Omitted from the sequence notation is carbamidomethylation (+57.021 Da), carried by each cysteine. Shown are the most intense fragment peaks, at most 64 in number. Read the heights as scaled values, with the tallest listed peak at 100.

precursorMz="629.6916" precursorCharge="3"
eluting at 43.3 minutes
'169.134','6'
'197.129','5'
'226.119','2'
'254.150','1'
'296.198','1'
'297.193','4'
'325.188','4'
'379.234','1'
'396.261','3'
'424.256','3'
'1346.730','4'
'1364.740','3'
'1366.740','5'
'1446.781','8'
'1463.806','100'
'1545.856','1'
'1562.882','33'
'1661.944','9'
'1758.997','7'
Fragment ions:
197.129: y3 2+ +FKV
1463.806: y12
1562.882: y13 +V
1661.944: y14 +V
1758.997: y15 +P
226.119: b3 +AGP
325.188: b4 +V
424.256: b5 +V
1446.781: y12-NH3
1545.856: y13-NH3
297.193: a4
396.261: a5
254.150: internal GPV
296.198: internal PVV
Top hit: AGPVVPPCPGRIRHFKV
Confidence: probable, 90%
Mods: only the fixed ones; Monoisotopic mass: 1886.0461 Da; Mass error: +3.6 ppm; Species: Homo sapiens; Stretches of unproven order: A1-G2, P6-H14, F15-V17

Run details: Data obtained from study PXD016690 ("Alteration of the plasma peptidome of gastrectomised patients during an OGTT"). The origin of the sample is Homo sapiens. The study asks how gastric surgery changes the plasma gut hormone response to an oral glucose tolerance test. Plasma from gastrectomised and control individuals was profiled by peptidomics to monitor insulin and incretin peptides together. The sample: material: blood plasma; extract: acetonitrile precipitation and HLB solid-phase extraction (peptides). Take into account that no protease digestion was applied to these peptides. Acquired on Q Exactive.